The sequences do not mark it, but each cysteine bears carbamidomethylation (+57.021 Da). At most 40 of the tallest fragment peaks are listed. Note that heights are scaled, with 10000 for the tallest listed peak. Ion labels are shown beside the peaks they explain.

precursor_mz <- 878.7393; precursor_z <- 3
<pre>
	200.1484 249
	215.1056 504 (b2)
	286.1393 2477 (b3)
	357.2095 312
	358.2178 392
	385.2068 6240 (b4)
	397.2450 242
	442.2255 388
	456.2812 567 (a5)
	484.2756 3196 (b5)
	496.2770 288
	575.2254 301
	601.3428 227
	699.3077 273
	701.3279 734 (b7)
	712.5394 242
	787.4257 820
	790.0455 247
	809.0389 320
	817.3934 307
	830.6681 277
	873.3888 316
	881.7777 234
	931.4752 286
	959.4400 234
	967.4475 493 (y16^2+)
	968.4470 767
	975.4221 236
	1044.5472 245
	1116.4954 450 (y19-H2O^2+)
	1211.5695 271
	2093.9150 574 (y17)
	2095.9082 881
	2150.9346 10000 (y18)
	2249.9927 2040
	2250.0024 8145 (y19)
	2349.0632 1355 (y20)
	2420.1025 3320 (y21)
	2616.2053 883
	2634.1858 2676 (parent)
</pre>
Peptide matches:
1. DVAVVGCSTDSEFSHWAWINTPR: 0.90
Molecular formula: C116H168N32O37S
Monoisotopic mass: 2633.1969 Da
Stretches of unproven order: D1-V2, S8-R23

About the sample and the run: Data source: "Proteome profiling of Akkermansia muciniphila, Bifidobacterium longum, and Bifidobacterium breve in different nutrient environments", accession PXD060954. Taxonomy: Akkermansia muciniphila ATCC BAA-835. For digestion, trypsin was used. The mass spectrometer used for acquisition was timsTOF Pro.